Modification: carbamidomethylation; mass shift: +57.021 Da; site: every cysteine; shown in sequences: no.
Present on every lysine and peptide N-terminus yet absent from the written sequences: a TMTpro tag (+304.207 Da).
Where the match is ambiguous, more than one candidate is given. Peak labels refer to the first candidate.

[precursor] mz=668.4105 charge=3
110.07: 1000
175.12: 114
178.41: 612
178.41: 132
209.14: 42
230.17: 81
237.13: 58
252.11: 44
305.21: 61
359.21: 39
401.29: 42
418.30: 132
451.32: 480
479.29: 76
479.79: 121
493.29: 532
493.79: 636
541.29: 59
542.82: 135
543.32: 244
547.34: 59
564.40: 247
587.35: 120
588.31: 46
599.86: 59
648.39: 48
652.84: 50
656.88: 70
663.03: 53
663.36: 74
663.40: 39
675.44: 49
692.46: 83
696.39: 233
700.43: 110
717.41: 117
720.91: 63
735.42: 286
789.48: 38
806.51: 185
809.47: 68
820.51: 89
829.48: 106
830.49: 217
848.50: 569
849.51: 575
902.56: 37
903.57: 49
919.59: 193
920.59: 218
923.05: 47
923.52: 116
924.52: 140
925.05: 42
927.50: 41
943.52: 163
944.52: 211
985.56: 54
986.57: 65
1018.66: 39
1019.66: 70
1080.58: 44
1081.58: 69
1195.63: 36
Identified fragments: immonium H = 110.07, int. HV-CO = 209.14, int. HV = 237.13, cleaved tag = 305.21, b1 = 418.30, y1 = 451.32, b6^2 = 493.29, b6^2 isotope = 493.79, b7^2 = 542.82, b2 = 547.34, y2 = 564.40, b3 = 648.39, y3-NH3 = 675.44, y3 = 692.46, b4-H2O = 717.41, b4 = 735.42, y4-NH3 = 789.48, y4 = 806.51, a5 = 820.51, b5-H2O = 830.49, b5 = 848.50, b5 isotope = 849.51, y5-NH3 = 902.56, y5 = 919.59, y5 isotope = 920.59, b6 = 985.56, b6 isotope = 986.57, y6 = 1018.66
Top hit: LETSLHVLNQIK, secure, 99%
Calculated mass: 2002.2072 Da; Bond coverage: 11 of 11; Protein: Nesprin-2 (SYNE2, Q8WXH0); Protein positions: 3158-3169; Organism: Homo sapiens; Neutral mass: 2002.210 Da

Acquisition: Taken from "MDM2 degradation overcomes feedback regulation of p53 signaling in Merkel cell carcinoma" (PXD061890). Sample: Homo sapiens. Cleavage enzyme: trypsin. Instrument: Orbitrap Fusion Lumos; fragmentation: HCD.